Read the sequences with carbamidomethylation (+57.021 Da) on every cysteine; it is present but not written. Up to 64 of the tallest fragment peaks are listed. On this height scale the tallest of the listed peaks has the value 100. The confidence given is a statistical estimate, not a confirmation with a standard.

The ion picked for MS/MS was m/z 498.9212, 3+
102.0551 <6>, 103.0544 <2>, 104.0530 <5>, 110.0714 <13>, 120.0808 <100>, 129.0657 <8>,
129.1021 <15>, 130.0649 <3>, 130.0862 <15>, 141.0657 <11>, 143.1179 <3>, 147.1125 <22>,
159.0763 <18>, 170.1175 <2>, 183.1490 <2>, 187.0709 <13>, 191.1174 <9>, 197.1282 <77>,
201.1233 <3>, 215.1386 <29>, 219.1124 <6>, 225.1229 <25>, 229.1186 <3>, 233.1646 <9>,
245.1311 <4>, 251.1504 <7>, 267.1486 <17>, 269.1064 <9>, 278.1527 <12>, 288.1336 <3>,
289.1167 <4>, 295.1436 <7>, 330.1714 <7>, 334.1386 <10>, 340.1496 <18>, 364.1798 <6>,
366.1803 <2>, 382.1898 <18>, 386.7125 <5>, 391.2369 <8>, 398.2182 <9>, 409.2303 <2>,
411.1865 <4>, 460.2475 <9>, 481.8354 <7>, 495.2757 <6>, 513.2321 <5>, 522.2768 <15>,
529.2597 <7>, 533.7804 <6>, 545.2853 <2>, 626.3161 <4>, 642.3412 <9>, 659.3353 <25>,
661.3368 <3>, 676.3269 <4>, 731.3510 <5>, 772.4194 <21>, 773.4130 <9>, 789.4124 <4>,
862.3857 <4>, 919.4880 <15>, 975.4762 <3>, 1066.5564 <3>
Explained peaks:
| m/z | ion |
|---|---|
| 147.1125 | y1 |
| 278.1527 | y2 |
| 391.2369 | y3 |
| 522.2768 | y4 |
| 659.3353 | y5 |
| 330.1714 | y5 2+ |
| 772.4194 | y6 |
| 386.7125 | y6 2+ |
| 919.4880 | y7 |
| 460.2475 | y7 2+ |
| 1066.5564 | y8 |
| 533.7804 | y8 2+ |
| 129.1021 | y1-H2O |
| 130.0862 | y1-NH3 |
| 225.1229 | b2-H2O |
| 340.1496 | b3-H2O |
| 411.1865 | b4-H2O |
| 102.0551 | a1 |
| 215.1386 | a2 |
| 159.0763 | int. DA-CO |
| 187.0709 | int. DA |
| 191.1174 | int. AF-CO |
| 201.1233 | int. LD-CO |
| 219.1124 | int. AF |
| 229.1186 | int. LD |
| 245.1311 | int. ML |
| 251.1504 | int. LH |
| 267.1486 | int. FF-CO |
| 269.1064 | int. HM |
| 295.1436 | int. FF |
| 334.1386 | int. DAF |
| 366.1803 | int. AFF |
| 382.1898 | int. LHM |
| 398.2182 | int. FLH |
| 495.2757 | int. LHML |
| 513.2321 | int. HMLM |
| 529.2597 | int. FLHM |
| 545.2853 | int. FFLH |
| 104.0530 | M immonium |
| 110.0714 | H immonium |
| 120.0808 | F immonium |
Sequence: ELDAFFLHMLMK
Estimated confidence: secure
Mods: none
Molecular formula: C70H107N15O17S2
Mass error: +0.5 ppm
Explained intensity: 74%
Bond coverage: 8 of 11
From protein: Secretagogin (SCGN, O76038)
Protein positions: 36-47
Species: Homo sapiens
Precursor neutral mass: 1493.742 Da

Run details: The sample analysed here came from Homo sapiens. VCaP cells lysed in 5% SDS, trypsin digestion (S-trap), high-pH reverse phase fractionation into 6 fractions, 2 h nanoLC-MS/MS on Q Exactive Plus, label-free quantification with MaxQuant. enzyme=trypsin. The measurements used Q Exactive Plus as the mass spectrometer and HCD for fragmentation.